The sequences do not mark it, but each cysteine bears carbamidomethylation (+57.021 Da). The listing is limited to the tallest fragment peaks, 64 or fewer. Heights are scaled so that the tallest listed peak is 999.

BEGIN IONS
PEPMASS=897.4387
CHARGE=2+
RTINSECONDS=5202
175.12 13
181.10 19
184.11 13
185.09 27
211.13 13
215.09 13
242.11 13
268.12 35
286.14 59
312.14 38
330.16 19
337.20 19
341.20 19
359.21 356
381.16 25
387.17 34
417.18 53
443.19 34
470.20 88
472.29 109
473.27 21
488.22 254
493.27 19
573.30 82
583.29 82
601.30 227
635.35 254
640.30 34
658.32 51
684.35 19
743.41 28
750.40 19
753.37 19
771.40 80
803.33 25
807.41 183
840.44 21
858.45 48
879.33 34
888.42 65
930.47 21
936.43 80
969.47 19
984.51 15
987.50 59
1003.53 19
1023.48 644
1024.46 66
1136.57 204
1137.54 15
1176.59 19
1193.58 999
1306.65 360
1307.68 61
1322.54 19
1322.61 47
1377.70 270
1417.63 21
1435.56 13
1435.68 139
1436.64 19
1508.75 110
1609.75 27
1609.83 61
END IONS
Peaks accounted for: y11 at 1193.58 | y9 at 1023.48 | y12 at 1306.65 | y3 at 359.21 | y13 at 1377.70 | y5 at 635.35 | b5 at 488.22 | b6 at 601.30 | y10 at 1136.57 | y7 at 807.41 | b14 at 1435.68 | y14 at 1508.75 | y4 at 472.29 | b5-H2O at 470.20 | b6-H2O at 583.29 | b8 at 771.40 | y8 at 936.43 | precursor-H2O^2 at 888.42 | b3 at 286.14 | b10 at 987.50 | b4 at 417.18 | b7 at 658.32 | b9 at 858.45 | b13 at 1322.61 | b7-H2O at 640.30 | a8 at 743.41 | b2 at 185.09 | b9-H2O at 840.44 | y3-H2O at 341.20 | b10-H2O at 969.47 | y1 at 175.12
Match: SPTMAIGISEGDYLPSR [almost certain, 99%]
PTMs: none
Molecular formula: C77H124N20O27S
Theoretical neutral mass: 1792.8665 Da
Explained intensity: 85%
Bond coverage: 13 of 16
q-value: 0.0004
Measured neutral mass: 1792.863 Da

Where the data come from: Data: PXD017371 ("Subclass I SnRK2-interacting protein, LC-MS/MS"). organism=Arabidopsis thaliana. Subclass I SnRK2-GFP or GFP-only expressing Arabidopsis seedlings were treated with mannitol and immunoprecipitated with anti-GFP beads to find interacting proteins. Identified by LC-MS/MS, with GFP-only plants as the control for nonspecific binders. Sample conditions: material: seedlings, GFP immunoprecipitate; extract: anti-GFP co-immunoprecipitation. Peptides were produced with trypsin as the protease. The instrument used was TripleTOF 5600.